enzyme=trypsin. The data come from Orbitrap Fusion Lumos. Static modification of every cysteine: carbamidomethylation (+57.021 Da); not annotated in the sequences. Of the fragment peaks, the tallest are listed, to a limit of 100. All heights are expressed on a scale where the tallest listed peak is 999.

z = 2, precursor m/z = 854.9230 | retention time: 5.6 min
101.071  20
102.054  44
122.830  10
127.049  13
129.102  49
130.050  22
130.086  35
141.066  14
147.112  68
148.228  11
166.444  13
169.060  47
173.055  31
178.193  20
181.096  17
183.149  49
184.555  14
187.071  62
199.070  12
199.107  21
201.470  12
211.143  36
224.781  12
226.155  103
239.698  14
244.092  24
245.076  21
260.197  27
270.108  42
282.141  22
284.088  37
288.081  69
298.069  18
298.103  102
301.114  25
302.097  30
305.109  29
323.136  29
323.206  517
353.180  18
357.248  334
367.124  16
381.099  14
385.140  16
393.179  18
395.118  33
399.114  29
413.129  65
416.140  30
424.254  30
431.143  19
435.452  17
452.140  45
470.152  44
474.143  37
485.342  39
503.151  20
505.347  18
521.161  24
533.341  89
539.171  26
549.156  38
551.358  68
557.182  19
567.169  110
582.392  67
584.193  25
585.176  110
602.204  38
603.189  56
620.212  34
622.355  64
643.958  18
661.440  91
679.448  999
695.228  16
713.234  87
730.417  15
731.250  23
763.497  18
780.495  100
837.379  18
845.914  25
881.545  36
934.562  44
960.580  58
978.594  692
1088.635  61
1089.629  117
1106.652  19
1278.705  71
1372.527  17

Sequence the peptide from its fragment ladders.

The precursor appears at m/z 854.9230 with charge 2+; its neutral mass is 1707.831 Da.

y series (read from the C-terminus; start 19.018, water plus a proton):
y1 147.112: +128.094 = K
y2 260.197: +113.085 = L/I
y3 357.248: +97.051 = P
y4 485.342: +128.094 = K
y5 582.392: +97.050 = P
y6 679.448: +97.056 = P
y7 780.495: +101.047 = T
y8 881.545: +101.050 = T
y9 978.594: +97.049 = P
y10 1106.652: +128.058 = Q
y12 1278.705: +172.053 = possibly D + G (order not shown)
Intact peptide (MH+) less the final y ion: 430.13 = an open gap

b series | from N-terminus | start H+ (1.007):
b? 187.071: +186.064 = possibly W, or A + D, or E + G (order not shown)
b? 431.143: +244.072 = possibly D + E, or M(+15.99) + P (order not shown)
b? 603.189: +172.046 = possibly D + G (order not shown)
b? 731.250: +128.061 = Q

These singly charged ions give only part of the sequence: [gap 186.064][gap 244.072][gap 172.046]QPTTPPKPLK. Any L could be I.

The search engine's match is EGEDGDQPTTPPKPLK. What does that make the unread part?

- EG: calculated 186.064, observed 186.064
- ED: calculated 244.070, observed 244.072
- GD: calculated 172.048, observed 172.046
Peptide mass: 1707.832 Da (calculated).

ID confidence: 0.99
Explained peaks:
101.071: imm(Q)
102.054: a1
129.102: y1-H2O
130.086: y1-NH3
147.112: y1
169.060: b2-H2O
173.055: internal DG
181.096: internal PT-H2O
183.149: internal PL-CO
187.071: b2
199.107: internal PT
211.143: internal PL
226.155: internal PK
244.092: internal DQ
245.076: internal ED
260.197: y2
284.088: internal GED-H2O
288.081: internal DGD
298.103: b3-H2O
301.114: internal GDQ
302.097: internal GED
323.206: internal PPK
357.248: y3
413.129: b4-H2O
416.140: internal DGDQ
424.254: internal TPPK
431.143: b4
470.152: b5-H2O
485.342: y4
533.341: internal PPKPL
582.392: y5
585.176: b6-H2O
603.189: b6
622.355: internal PTTPPK
679.448: y6
713.234: b7-H2O
731.250: b7
780.495: y7
845.914: precursor-H2O++
881.545: y8
960.580: y9-H2O
978.594: y9
1088.635: y10-H2O
1089.629: y10-NH3
1106.652: y10
1278.705: y12